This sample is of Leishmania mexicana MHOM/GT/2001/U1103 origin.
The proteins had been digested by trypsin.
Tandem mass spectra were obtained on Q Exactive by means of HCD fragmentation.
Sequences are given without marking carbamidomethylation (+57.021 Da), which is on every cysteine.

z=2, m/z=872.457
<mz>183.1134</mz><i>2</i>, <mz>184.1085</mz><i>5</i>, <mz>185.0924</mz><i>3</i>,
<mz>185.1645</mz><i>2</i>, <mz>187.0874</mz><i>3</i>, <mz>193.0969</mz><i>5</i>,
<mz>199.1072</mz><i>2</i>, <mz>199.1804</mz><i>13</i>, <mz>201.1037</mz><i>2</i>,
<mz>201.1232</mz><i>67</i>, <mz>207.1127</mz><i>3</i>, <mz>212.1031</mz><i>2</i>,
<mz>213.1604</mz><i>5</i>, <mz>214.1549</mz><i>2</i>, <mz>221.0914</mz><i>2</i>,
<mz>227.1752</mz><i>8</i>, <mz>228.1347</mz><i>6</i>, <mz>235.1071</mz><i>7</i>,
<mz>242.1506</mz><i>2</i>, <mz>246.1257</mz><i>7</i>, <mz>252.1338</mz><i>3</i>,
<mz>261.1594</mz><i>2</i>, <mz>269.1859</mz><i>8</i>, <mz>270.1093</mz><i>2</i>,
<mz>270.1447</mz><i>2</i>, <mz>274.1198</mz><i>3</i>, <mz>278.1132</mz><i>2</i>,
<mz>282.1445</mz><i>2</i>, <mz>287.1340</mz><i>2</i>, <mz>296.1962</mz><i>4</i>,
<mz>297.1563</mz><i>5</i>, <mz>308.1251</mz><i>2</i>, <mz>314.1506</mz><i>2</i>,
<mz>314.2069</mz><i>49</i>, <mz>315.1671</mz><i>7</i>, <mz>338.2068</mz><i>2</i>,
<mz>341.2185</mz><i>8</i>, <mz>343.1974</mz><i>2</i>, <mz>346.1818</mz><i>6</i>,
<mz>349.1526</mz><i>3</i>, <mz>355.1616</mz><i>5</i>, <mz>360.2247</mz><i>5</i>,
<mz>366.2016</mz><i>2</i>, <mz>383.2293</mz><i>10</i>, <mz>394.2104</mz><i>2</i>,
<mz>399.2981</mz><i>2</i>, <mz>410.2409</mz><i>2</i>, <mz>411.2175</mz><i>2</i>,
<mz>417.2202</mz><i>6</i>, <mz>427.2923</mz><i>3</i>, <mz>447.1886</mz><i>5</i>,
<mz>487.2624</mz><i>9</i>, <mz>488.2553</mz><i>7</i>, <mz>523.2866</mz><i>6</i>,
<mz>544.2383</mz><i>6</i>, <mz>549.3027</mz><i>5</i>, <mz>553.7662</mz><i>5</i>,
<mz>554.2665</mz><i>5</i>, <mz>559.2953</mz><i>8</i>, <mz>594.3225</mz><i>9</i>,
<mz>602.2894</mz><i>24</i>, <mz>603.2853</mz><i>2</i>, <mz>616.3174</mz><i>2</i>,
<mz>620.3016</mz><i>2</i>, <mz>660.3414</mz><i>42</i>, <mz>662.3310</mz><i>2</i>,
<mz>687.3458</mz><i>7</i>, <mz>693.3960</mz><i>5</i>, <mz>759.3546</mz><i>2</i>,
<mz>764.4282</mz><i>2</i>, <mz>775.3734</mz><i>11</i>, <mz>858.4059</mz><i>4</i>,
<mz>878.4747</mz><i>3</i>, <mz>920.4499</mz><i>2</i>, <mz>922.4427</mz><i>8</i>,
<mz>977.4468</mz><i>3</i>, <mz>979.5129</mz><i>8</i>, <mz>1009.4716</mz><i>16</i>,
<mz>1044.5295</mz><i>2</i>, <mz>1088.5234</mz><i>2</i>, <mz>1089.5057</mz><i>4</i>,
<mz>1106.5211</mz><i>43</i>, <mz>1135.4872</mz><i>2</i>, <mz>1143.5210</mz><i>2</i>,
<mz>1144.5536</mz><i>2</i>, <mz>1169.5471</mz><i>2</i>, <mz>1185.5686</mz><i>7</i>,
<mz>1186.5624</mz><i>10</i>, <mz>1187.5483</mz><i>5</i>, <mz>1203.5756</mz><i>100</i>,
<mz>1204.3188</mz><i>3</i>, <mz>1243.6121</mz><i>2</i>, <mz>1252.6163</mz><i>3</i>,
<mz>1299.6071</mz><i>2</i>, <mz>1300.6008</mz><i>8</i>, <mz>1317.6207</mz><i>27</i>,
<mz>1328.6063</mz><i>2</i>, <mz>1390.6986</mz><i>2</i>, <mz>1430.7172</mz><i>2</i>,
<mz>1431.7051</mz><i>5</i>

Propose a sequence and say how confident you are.
- SLLINPPSFDTAAAGGGR - confident, 99%

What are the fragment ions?
183.1134 = b2-18 | 184.1085 = NP-28 internal | 185.0924 = PS internal | 199.1804 = LL-28 internal | 201.1232 = b2 | 207.1127 = SF-28 internal | 212.1031 = NP internal | 227.1752 = LL internal | 228.1347 = IN internal | 235.1071 = SF internal | 282.1445 = PPS internal | 296.1962 = b3-18 | 314.2069 = b3 | 315.1671 = TAAA internal | 341.2185 = LIN internal | 346.1818 = y4 | 399.2981 = a4 | 417.2202 = y5 | 427.2923 = b4 | 447.1886 = PSFD internal | 488.2553 = y6 | 544.2383 = PPSFD internal | 553.7662 = y12(2+) | 554.2665 = y12(2+) 13C | 559.2953 = y7 | 602.2894 = y13(2+) | 660.3414 = y8 | 775.3734 = y9 | 922.4427 = y10 | 1009.4716 = y11 | 1088.5234 = y12-18 | 1089.5057 = y12-17 | 1106.5211 = y12 | 1185.5686 = y13-18 | 1186.5624 = y13-17 | 1203.5756 = y13 | 1299.6071 = y14-18 | 1300.6008 = y14-17 | 1317.6207 = y14 | 1430.7172 = y15

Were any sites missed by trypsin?
No.

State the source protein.
Dynein heavy chain (LMXM_28_2880, E9B0B0), residues 1186 to 1203.